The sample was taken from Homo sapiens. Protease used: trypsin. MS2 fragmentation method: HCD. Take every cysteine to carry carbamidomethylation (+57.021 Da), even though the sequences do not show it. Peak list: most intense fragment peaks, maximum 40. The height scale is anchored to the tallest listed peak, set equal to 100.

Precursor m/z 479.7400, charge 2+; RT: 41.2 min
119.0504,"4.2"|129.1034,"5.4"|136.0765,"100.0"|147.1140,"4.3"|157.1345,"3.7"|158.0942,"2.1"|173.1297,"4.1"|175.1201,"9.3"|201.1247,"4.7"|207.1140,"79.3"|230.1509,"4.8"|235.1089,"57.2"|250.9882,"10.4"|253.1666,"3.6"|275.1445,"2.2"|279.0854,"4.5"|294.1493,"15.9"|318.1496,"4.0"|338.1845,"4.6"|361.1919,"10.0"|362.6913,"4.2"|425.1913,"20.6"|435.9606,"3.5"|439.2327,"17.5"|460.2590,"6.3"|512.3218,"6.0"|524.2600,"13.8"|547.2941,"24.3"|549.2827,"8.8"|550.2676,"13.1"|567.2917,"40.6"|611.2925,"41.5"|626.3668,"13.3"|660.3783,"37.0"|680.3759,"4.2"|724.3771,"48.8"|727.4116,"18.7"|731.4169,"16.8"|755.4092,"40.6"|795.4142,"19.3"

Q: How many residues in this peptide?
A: 8 residues long.

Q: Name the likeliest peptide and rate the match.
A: YALSVMM[+15.9949]K (confidence 90%)

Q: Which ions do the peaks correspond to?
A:
- 129.1034: y1-H2O
- 136.0765: immonium Y
- 147.1140: y1
- 173.1297: internal LS-CO
- 201.1247: internal LS
- 207.1140: a2
- 230.1509: y2-CH4SO
- 235.1089: b2
- 279.0854: internal MM[+15.9949]
- 294.1493: y2
- 318.1496: internal SVM
- 361.1919: y3-CH4SO
- 362.6913: y6(2+)
- 425.1913: y3
- 460.2590: y4-CH4SO
- 524.2600: y4
- 547.2941: y5-CH4SO
- 611.2925: y5
- 660.3783: y6-CH4SO
- 724.3771: y6
- 731.4169: y7-CH4SO
- 795.4142: y7

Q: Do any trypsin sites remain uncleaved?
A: None were missed.

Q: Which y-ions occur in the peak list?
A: y1, y2, y3, y4, y5, y6 and y7.

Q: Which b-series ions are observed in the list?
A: b2.